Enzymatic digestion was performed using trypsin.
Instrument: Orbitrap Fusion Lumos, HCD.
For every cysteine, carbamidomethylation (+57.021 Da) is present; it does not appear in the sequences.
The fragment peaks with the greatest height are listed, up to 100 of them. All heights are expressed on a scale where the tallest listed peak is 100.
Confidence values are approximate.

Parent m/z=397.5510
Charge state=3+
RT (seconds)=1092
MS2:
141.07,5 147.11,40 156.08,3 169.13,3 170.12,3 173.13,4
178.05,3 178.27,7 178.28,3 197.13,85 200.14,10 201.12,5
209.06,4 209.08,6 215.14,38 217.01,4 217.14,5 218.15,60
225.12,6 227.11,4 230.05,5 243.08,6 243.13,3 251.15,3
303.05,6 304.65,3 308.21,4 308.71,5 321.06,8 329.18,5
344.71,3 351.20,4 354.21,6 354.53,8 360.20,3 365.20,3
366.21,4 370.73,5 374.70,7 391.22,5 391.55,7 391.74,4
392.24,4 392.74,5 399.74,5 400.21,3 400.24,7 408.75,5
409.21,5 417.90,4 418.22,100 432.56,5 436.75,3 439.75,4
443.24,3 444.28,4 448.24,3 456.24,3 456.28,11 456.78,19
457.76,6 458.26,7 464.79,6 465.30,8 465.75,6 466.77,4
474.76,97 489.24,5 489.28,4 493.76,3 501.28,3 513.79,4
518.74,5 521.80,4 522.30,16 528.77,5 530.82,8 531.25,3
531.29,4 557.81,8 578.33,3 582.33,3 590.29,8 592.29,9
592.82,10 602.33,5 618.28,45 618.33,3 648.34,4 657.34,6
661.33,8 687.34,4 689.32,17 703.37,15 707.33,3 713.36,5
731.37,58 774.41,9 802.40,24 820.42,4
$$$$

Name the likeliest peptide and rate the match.
EILSRGSTEAK, 0.99

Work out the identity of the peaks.
147.11 = y(1) | 218.15 = y(2) | 448.24 = y(4) | 592.29 = y(6) | 374.70 = y(7)^2 | 418.22 = y(8)^2 | 474.76 = y(9)^2 | 243.13 = b(2) | 200.14 = y(2)-H2O | 201.12 = y(2)-NH3 | 329.18 = y(3)-H2O | 731.37 = y(7)-NH3 | 409.21 = y(8)-H2O^2 | 465.75 = y(9)-H2O^2 | 225.12 = b(2)-H2O | 582.33 = b(5)-NH3 | 215.14 = a(2) | 391.55 = prec-H2O^3

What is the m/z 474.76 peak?
mz=474.76; ion=y(9)^2; description=the last 9 residues (LSRGSTEAK), charge 2+

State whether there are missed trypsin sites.
Yes; the enzyme missed 1, after R5.